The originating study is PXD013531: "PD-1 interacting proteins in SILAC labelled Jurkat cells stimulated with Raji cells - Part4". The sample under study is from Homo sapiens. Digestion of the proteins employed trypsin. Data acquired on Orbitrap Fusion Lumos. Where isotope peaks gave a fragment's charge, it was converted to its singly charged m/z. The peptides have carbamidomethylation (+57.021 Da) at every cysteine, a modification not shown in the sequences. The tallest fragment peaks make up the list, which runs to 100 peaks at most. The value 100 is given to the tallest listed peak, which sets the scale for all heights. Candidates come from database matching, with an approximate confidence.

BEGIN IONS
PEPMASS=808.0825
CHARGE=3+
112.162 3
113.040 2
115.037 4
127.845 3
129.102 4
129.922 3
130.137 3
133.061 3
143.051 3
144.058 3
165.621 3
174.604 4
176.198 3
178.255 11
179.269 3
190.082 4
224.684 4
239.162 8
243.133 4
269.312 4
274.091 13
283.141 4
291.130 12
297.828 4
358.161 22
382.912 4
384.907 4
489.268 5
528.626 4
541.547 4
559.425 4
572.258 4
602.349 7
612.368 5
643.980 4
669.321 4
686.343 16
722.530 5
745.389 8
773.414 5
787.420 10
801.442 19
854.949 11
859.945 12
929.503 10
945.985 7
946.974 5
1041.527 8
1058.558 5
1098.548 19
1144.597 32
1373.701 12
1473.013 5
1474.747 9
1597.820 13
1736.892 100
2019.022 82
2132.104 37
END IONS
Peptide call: none found